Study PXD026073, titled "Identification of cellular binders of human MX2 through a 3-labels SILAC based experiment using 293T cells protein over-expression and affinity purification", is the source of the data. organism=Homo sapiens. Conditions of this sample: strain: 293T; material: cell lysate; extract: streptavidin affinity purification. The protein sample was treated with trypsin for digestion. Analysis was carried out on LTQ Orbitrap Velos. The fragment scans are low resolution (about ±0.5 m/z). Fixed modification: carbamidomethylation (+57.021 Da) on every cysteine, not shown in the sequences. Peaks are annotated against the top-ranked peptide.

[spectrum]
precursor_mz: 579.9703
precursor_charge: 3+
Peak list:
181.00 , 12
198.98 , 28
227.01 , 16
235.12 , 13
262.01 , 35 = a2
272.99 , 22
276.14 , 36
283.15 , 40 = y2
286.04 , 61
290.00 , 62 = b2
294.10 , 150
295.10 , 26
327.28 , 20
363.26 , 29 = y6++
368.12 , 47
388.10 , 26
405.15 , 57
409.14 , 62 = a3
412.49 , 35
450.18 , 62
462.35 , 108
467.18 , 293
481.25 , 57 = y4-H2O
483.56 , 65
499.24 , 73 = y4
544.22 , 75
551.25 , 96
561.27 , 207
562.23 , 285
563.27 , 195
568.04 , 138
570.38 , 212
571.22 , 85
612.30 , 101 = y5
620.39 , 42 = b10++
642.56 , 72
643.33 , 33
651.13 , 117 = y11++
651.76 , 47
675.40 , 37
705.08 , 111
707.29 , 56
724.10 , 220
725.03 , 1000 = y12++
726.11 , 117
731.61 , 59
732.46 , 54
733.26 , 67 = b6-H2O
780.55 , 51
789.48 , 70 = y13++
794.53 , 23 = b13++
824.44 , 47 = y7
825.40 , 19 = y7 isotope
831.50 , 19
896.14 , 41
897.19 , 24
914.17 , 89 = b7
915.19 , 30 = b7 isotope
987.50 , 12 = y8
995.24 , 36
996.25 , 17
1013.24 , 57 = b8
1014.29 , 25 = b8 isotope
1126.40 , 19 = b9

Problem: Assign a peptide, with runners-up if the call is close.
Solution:
#1 CEFQDAYVLLSEK(+4)K(+4) (99%)

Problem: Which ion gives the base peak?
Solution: Peak at m/z 725.03, assigned y12++: the last 12 residues (FQDAYVLLSEKK), charge 2+.

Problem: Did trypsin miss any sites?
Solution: None were missed.

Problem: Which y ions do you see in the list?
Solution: y2, y4, y5, y6, y7, y8, y11, y12 and y13.